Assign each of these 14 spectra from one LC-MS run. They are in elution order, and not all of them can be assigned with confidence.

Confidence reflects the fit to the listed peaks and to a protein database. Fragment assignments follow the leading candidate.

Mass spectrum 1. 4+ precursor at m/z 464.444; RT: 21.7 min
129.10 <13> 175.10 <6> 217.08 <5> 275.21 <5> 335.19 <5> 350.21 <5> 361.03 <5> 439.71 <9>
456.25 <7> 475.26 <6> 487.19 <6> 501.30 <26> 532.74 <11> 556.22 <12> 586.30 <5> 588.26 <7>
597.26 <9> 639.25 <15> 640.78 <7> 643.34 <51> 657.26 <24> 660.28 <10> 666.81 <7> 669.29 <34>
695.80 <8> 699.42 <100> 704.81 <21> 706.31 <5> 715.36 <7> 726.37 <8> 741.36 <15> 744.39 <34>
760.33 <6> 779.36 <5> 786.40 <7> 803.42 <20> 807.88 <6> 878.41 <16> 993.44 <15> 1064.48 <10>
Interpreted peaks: y1-H2O (129.10), y3 (335.19), y8^2 (439.71), y10^2 (532.74), y11-H2O^2 (588.26), y11^2 (597.26), y12^2 (640.78), y13-H2O^2 (660.28), y13^2 (669.29), y14-H2O^2 (695.80), y14^2 (704.81), y7 (741.36), y15-H2O^2 (760.33), y8 (878.41), y9 (993.44), y10 (1064.48)
Likeliest peptide: MADEAGSEADHE[-18.0106]GTHSTK (55%); else MADEAGSEADHEGT[-18.0106]HSTK (25%); else another sequence or form (20%)
These differ only in where the modification sits.

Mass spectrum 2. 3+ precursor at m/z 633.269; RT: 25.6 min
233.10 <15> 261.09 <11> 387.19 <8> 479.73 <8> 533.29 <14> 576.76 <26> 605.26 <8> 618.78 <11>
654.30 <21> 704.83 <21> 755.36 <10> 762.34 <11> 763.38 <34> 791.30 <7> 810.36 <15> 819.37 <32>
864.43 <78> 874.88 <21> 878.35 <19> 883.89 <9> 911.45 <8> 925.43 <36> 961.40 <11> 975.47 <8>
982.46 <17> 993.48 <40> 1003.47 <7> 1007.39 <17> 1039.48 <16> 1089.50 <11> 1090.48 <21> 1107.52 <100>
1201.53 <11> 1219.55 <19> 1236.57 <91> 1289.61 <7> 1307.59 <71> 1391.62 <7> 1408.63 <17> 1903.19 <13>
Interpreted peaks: a2 (233.10), b2 (261.09), y3-H2O (387.19), y4 (533.29), y10^2 (618.78), y11^2 (654.30), y12^2 (704.83), y13^2 (762.34), y6 (763.38), y14-H2O^2 (810.36), y14^2 (819.37), y7 (864.43), y15-H2O^2 (874.88), y15^2 (883.89), y8-H2O (975.47), y8 (993.48), y9-H2O (1089.50), y9-NH3 (1090.48), y9 (1107.52), y10-NH3 (1219.55), y10 (1236.57), y11 (1307.59), y12-NH3 (1391.62), y12 (1408.63)
Likeliest peptide: MQ[+0.9840]NDTAENETTEKEEK (98%)
Mods: deamidation on Q2 | From protein: Caldesmon (CALD1, Q05682) | Organism: Homo sapiens

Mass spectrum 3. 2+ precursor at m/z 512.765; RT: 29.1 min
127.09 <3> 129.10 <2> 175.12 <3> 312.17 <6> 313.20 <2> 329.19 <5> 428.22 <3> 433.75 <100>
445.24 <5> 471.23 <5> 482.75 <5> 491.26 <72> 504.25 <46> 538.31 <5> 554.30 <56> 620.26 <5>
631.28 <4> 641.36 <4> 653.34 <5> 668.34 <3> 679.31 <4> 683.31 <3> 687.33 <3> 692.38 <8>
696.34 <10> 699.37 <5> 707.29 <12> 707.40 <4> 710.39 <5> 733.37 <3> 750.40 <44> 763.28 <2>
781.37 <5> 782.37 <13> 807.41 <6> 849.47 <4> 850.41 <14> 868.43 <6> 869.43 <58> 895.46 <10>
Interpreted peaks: y1 (175.12), y3-NH3 (312.17), int VGR (313.20), y3 (329.19), y8^2 (433.75), b4 (471.23), prec-NH3^2 (504.25), y5 (554.30), a6 (668.34), b6-NH3 (679.31), b6 (696.34), y7-NH3 (750.40), y8-NH3 (849.47), b8 (850.41)
Likeliest peptide: [+43.0058]-DVGRPQPGR (70%); else another sequence or form (30%)

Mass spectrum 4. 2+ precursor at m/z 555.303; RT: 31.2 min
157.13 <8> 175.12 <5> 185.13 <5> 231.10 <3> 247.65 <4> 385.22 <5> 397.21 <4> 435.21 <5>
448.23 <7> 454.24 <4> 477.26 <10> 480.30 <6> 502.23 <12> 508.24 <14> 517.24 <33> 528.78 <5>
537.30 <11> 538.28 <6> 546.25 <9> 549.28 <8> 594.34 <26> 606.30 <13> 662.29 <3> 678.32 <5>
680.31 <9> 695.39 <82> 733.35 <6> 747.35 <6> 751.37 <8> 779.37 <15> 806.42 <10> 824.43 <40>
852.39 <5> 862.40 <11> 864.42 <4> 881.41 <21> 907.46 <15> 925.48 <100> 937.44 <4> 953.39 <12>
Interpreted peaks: a2 (157.13), b2 (185.13), int TQ[+0.9840] (231.10), b4-H2O (397.21), y9-H2O^2 (454.24), y4 (480.30), y6 (594.34), y7 (695.39), y8-H2O (806.42), y8 (824.43), b9 (864.42), y9-H2O (907.46), y9 (925.48)
Likeliest peptide: ALTQ[+0.9840]TGGPHVK (99%)
Mods: deamidation on Q4 | From protein: Filamin-A (FLNA, P21333) | Organism: Homo sapiens

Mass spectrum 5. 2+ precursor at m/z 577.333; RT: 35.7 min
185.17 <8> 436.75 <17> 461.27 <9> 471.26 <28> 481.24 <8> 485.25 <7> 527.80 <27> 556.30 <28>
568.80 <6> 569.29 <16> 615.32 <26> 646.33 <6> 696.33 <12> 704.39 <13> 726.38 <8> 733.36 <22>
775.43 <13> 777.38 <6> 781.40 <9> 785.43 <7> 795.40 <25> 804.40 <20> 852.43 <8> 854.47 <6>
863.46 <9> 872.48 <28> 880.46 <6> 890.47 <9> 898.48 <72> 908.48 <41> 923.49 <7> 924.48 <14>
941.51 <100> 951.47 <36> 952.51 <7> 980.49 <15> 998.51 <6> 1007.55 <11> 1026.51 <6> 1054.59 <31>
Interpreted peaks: a2 (185.17), y8^2 (436.75), y4 (461.27), y9^2 (471.26), y10^2 (527.80), y6 (704.39), y7 (775.43), y8-H2O (854.47), y8 (872.48), b9-H2O (890.47), b9 (908.48), y9-H2O (923.49), y9-NH3 (924.48), y9 (941.51), b10 (1007.55), y10 (1054.59)
Likeliest peptide: VLS[-18.0106]PADKTNVK (90%)
Mods: dehydration on S3 | From protein: Hemoglobin subunit alpha (HBA1, P69905) | Organism: Homo sapiens

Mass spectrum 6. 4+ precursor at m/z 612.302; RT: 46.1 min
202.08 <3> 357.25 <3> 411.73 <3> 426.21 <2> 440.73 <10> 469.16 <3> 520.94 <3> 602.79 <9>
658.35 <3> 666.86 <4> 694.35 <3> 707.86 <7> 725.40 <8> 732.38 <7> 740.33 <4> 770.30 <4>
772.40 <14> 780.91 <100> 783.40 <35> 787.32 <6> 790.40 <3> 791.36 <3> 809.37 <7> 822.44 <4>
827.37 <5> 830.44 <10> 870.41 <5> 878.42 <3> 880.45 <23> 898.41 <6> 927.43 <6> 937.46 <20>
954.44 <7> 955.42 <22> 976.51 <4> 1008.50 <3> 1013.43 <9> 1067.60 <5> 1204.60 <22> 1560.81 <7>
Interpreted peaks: b2 (202.08), y3 (357.25), y13^3 (520.94), y11-NH3^2 (658.35), y11^2 (666.86), y12^2 (732.38), b8-NH3 (770.30), y13-NH3^2 (772.40), y13^2 (780.91), b8 (787.32), y14^2 (830.44), y9 (1067.60), y13 (1560.81)
Likeliest peptide: SNVEGDNAVPMQHNNRPTQPLK (90%)
Mods: none | From protein: Carbonic anhydrase 1 (CA1, P00915) | Organism: Homo sapiens

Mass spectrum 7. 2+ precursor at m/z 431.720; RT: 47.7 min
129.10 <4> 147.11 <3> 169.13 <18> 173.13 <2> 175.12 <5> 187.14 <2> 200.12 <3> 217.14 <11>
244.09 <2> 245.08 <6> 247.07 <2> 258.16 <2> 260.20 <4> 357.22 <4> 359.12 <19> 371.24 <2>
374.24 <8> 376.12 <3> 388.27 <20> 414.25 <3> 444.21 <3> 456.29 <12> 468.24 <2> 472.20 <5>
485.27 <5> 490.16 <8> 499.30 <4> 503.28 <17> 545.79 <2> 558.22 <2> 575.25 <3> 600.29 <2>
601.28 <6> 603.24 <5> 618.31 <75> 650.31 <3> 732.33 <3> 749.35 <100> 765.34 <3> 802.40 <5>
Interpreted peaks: y1-H2O (129.10), y1 (147.11), a2 (217.14), int Q[+0.9840]N (244.09), int DQ[+0.9840] (245.08), int MD (247.07), y2 (260.20), y3-NH3 (357.22), int DQ[+0.9840]N (359.12), y3 (374.24), int MDQ[+0.9840] (376.12), int DQ[+0.9840]NL (472.20), y4-H2O (485.27), int MDQ[+0.9840]N (490.16), y4 (503.28), a5 (575.25), y5-NH3 (601.28), b5 (603.24), y5 (618.31), y6-NH3 (732.33), y6 (749.35)
Likeliest peptide: LMDQ[+0.9840]NLK (98%)
Mods: deamidation on Q4

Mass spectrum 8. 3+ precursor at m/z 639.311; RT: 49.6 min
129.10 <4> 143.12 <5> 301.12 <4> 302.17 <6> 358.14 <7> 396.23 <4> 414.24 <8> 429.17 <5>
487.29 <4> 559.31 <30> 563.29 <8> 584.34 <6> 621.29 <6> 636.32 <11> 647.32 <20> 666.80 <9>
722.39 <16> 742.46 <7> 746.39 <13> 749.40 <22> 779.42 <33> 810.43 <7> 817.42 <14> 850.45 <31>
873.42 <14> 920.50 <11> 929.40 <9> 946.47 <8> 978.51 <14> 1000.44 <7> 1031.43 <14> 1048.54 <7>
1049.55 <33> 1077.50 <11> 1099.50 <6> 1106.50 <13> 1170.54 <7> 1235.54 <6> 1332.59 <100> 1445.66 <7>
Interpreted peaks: a2 (143.12), y2 (302.17), int GDKL (414.24), y4 (487.29), b6 (584.34), y5 (647.32), y11^2 (666.80), y6 (746.39), b8 (810.43), y7 (817.42), y15^2 (873.42), y8 (946.47), b10 (1099.50), y9 (1106.50), b11 (1170.54), y10 (1235.54), y11 (1332.59), y12 (1445.66)
Likeliest peptide: AVGDKLPEC[+57.0215]EAVC[+57.0215]GKPK[+58.0055] (40%); else AVGDKLPEC[+57.0215]EAVC[+57.0215]GK[+58.0055]PK (15%); else another sequence or form (45%)
These differ only in where the modification sits.

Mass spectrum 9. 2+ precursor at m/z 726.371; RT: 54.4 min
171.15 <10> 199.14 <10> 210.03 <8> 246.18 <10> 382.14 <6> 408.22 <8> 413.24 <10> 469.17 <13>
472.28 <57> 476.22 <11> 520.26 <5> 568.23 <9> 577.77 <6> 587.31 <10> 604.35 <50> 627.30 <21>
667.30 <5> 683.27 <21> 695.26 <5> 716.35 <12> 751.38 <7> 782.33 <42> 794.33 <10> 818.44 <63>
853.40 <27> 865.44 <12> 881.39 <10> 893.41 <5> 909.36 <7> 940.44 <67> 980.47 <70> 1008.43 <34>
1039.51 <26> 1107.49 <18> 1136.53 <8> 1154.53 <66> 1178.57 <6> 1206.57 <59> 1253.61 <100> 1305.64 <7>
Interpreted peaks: a2 (171.15), b2 (199.14), y2 (246.18), int HED (382.14), b4 (413.24), int SHED (469.17), y4 (472.28), y9^2 (520.26), y10^2 (577.77), y5 (587.31), y11^2 (627.30), y6 (716.35), y7 (853.40), b8 (865.44), y8 (940.44), b9 (980.47), y9 (1039.51), y10-H2O (1136.53), y10 (1154.53), a11 (1178.57), b11 (1206.57), y11 (1253.61), b12 (1305.64)
Likeliest peptide: VVVDVSHEDPEVK (99%)
Mods: none

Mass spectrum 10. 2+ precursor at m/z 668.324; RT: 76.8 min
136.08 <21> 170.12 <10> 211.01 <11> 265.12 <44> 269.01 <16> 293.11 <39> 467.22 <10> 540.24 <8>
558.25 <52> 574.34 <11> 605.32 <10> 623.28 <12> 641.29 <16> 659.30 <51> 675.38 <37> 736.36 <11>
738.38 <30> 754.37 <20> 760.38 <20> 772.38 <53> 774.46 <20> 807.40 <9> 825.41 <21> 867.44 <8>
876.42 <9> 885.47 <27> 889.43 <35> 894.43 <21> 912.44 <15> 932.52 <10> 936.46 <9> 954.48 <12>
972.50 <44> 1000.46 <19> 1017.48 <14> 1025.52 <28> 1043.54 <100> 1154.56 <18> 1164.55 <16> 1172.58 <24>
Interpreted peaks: imm. Y (136.08), a2 (265.12), b2 (293.11), int LTHD (467.22), y5-H2O (540.24), y5 (558.25), y6-H2O (641.29), y6 (659.30), y7-H2O (754.37), b7-H2O (760.38), y7 (772.38), y8 (885.47), y9-H2O (954.48), y9 (972.50), y10-H2O (1025.52), y10 (1043.54), y11-H2O (1154.56), y11 (1172.58)
Likeliest peptide: YEASILTHDSSI (99%)
Mods: none | From protein: Fibrinogen gamma chain (FGG, P02679) | Organism: Homo sapiens

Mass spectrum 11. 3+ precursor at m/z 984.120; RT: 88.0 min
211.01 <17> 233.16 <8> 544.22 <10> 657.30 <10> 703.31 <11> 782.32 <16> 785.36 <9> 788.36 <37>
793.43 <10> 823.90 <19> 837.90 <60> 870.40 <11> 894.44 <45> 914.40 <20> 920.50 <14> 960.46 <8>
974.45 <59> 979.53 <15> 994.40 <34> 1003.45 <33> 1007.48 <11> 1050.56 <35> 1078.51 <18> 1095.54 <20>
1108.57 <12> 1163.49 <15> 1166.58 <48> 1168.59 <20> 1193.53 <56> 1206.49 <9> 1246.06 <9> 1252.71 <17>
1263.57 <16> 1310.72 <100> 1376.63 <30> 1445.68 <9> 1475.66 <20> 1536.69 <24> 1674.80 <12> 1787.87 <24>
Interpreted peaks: int PTGC[+57.0215]Q (544.22), int PTGC[+57.0215]QL (657.30), b14^2 (703.31), b16^2 (788.36), b17^2 (837.90), b18^2 (894.44), b19^2 (974.45), y9 (1003.45), b10 (1007.48), b11 (1078.51), y10 (1163.49), b12 (1193.53), b24^2 (1246.06), b17 (1674.80), b18 (1787.87)
Likeliest peptide: KAPDAGGC[+57.0215]LHADPDLGVLC[+57.0215]PTGC[+57.0215]QLQEA (90%)
Mods: carbamidomethylation on C8, carbamidomethylation on C19 and carbamidomethylation on C23 | From protein: Fibrinogen beta chain (FGB, P02675) | Organism: Homo sapiens

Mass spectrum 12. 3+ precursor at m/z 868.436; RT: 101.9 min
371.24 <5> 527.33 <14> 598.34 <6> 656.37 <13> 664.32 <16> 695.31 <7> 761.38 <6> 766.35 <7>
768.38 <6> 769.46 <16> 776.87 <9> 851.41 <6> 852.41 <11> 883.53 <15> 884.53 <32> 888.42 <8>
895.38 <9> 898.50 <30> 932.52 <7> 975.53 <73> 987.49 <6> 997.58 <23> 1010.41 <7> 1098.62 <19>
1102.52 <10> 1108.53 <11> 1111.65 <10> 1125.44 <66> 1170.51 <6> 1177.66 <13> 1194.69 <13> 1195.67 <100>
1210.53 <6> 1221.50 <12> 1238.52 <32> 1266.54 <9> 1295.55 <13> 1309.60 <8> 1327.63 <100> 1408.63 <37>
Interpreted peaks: y3 (371.24), y5 (527.33), y11^2 (598.34), y6 (656.37), y7 (769.46), y8 (898.50), y9 (997.58), y10 (1098.62), y11-H2O (1177.66), y11 (1195.67), b13 (1295.55), b14 (1408.63)
Likeliest peptide: AVPPNNSNAAEDDLPTVELQ[+0.9840]GVVPR (90%)
Mods: deamidation on Q20 | From protein: Coagulation factor XIII A chain (F13A1, P00488) | Organism: Homo sapiens

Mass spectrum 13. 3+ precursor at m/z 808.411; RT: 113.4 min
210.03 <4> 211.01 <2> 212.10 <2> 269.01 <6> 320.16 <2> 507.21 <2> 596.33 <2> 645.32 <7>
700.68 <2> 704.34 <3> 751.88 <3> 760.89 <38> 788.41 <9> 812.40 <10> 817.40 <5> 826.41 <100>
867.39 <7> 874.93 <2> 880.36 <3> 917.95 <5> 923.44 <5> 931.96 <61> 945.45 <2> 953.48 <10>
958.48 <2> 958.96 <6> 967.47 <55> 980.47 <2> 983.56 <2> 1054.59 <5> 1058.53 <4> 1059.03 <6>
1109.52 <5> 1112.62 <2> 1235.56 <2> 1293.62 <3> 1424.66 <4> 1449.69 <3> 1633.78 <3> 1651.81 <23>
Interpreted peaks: int PN (212.10), b12^2 (596.33), b15-H2O^2 (751.88), b15^2 (760.89), b16-H2O^2 (817.40), b16^2 (826.41), b17^2 (874.93), b18-NH3^2 (923.44), b18^2 (931.96), b19-H2O^2 (958.48), b19-NH3^2 (958.96), b19^2 (967.47), b10 (983.56), b11 (1054.59), b21-H2O^2 (1058.53), b21-H2O^2 iso1 (1059.03), b16-H2O (1633.78), b16 (1651.81)
Likeliest peptide: KVADALTNAVAHVDDMPNALSALS (90%)
Mods: none | From protein: Hemoglobin subunit alpha (HBA1, P69905) | Organism: Homo sapiens

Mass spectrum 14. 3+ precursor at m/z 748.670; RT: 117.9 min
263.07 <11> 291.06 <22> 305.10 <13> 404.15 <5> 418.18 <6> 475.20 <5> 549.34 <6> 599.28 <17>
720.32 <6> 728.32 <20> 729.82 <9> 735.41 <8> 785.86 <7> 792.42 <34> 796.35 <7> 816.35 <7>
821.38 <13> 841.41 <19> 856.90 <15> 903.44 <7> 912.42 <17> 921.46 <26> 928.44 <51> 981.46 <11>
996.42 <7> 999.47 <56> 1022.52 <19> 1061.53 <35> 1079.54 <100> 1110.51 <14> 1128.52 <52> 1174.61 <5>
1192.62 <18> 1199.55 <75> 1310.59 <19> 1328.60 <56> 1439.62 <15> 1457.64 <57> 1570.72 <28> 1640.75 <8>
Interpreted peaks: nothing assigned
Likeliest peptide: unidentified

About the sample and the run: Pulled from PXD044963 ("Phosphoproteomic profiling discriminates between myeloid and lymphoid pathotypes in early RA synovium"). Organism of origin: Homo sapiens. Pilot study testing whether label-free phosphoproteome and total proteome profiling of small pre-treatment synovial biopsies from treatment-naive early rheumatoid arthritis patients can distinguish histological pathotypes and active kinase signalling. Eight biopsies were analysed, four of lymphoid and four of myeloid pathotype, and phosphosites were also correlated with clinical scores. Proteolytic enzyme: trypsin. Acquired on Q Exactive.